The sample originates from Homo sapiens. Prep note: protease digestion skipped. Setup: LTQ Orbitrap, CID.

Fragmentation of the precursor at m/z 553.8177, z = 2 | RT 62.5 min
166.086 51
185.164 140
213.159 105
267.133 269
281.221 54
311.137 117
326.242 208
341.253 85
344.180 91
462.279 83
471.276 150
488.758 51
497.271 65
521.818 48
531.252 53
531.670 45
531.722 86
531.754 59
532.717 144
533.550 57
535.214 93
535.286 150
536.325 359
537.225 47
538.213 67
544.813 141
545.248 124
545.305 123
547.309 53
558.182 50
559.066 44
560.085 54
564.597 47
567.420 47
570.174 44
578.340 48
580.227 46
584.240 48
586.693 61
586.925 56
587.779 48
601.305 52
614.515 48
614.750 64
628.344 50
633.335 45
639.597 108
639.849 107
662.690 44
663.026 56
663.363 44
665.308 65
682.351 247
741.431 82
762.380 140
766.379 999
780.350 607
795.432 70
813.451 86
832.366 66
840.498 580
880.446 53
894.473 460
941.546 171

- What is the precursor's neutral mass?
  By the relation M = (m/z − 1.00728) × 2, M is 1105.621 Da.

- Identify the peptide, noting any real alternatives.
  VLKPGM[Oxidation]VVTF
Confidence: very likely, 85%
Runners-up: VLKP[Oxidation]GMVVTF - long shot, 10%
The fragments leave the site open.

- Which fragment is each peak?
  166.09 y1 | 185.16 a2 | 213.16 b2 | 267.13 y2 | 341.25 b3 | 471.28 b9++ | 521.82 precursor-CH4SO++ | 544.81 precursor-H2O++ | 545.31 precursor-NH3++ | 741.43 b7 | 766.38 y7 | 840.50 b8 | 894.47 y8 | 941.55 b9

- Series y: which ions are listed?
  y1, y2, y7 and y8.